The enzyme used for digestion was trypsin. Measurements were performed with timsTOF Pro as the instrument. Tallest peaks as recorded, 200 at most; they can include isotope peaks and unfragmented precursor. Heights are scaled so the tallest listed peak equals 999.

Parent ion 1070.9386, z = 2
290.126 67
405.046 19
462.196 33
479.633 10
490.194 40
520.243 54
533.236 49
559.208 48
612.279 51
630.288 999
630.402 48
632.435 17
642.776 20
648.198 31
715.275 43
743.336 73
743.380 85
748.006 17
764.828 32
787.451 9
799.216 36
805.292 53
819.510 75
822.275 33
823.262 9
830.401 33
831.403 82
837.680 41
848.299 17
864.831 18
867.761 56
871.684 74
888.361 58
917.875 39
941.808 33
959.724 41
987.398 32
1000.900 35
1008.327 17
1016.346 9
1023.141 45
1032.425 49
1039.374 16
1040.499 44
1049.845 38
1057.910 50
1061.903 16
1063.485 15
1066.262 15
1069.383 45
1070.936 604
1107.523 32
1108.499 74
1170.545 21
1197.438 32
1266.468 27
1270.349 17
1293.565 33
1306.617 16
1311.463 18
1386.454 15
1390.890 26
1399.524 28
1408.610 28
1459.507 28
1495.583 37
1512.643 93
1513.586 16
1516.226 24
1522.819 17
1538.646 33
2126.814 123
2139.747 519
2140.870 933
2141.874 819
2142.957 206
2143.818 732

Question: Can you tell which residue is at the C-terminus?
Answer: Lysine (K).

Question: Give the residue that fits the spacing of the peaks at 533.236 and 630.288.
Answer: The separation is 97.052, consistent with proline (P) at residue mass 97.053.

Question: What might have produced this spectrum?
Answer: SIEC(cam)NEDGEYNSLPPEC(cam)K (confidence 0.99)

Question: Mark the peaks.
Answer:
ion	m/z
y5	630.288
precursor	2140.870
precursor iso1	2141.874
precursor^2	1070.936
y6	743.380
y5-18	612.279
y4	533.236
b6-18	715.275
b4	490.194
a4	462.196
y7	830.401
y11	1293.565
y9	1107.523
b10	1197.438
y12	1408.610
b11	1311.463
b7	848.299
b9-18	1016.346

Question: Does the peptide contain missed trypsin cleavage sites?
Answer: None present.

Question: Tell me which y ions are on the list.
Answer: y4, y5, y6, y7, y9, y11 and y12.